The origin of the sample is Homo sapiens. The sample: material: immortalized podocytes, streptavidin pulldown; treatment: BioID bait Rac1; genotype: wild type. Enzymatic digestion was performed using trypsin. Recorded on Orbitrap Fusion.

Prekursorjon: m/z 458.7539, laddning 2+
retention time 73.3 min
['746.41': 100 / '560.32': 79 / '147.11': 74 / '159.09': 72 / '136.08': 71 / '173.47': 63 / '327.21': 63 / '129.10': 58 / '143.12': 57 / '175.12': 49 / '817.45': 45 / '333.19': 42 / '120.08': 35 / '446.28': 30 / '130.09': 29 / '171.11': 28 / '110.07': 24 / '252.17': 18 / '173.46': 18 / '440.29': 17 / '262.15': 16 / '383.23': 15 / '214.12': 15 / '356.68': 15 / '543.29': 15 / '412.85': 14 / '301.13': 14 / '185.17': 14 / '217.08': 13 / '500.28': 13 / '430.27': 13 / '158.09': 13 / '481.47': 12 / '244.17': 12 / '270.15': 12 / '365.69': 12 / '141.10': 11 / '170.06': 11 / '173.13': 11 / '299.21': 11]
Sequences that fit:
1. VAWNLASR: 99%
Formula: C41H65N13O11
Precursor error: +0.7 ppm
Explained intensity: 45%
Bonds covered: 7 of 7
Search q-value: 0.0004
Organism: Homo sapiens
Precursor neutral mass: 915.493 Da
Annotated peaks: a2 143.12, y1-NH3 158.09, immonium W 159.09, b2 171.11, y1 175.12, y2 262.15, int(WN) 301.13, y3 333.19, y4 446.28, y5-NH3 543.29, y5 560.32, y6 746.41, y7 817.45